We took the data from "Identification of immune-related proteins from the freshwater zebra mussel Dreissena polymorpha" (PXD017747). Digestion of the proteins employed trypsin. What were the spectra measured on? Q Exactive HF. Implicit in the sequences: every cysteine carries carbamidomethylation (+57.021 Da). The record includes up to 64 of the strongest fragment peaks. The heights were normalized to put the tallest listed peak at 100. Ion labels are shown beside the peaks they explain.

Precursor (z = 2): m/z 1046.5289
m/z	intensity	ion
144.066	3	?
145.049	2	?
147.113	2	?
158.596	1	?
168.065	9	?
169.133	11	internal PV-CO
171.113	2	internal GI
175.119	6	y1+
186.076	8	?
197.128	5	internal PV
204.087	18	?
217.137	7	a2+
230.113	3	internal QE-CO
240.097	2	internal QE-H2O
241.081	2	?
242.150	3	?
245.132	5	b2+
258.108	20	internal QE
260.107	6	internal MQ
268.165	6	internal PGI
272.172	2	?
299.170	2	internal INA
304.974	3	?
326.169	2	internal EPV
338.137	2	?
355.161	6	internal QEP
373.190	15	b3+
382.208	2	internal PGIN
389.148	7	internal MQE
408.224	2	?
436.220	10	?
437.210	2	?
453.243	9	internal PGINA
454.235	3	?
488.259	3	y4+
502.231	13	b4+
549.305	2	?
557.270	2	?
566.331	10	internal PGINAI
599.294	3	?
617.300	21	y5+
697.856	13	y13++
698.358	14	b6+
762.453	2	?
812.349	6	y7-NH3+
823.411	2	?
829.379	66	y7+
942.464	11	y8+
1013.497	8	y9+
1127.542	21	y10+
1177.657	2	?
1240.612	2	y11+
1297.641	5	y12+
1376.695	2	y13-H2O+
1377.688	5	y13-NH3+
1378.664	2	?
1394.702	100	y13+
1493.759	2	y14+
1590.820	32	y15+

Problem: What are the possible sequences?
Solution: LMQEPVPGINAIPDEQNAR
Reliability: 99%
Other candidates: none found